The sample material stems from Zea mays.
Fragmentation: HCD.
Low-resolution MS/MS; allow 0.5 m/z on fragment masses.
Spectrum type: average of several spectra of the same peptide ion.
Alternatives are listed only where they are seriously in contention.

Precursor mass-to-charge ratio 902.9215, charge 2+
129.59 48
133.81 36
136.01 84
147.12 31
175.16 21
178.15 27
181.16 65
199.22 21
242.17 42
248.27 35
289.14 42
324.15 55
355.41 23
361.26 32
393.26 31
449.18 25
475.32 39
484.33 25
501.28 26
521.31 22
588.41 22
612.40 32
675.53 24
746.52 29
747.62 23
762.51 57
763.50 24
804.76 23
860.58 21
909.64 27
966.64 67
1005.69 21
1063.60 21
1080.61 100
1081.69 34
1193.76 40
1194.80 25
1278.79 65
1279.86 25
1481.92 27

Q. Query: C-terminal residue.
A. K = lysine.

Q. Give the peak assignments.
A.
147.12,y1
248.27,y2
324.15,b2
361.26,y3
475.32,y4
588.41,y5
612.40,b4
675.53,y6
762.51,y7
763.50,y7 isotope
909.64,y8
966.64,y9
1063.60,y10-NH3
1080.61,y10
1081.69,y10 isotope
1193.76,y11
1194.80,y11 isotope
1481.92,y13

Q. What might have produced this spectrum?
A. YC(cam)C(cam)QINGFSSLNLTK
Match probability: 99%

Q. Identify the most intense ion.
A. The ion y10 accounts for m/z 1080.61: the last 10 residues (NGFSSLNLTK), charge 1+.

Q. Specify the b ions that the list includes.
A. b2 and b4.

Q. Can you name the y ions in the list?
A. y1, y2, y3, y4, y5, y6, y7, y8, y9, y10, y11 and y13.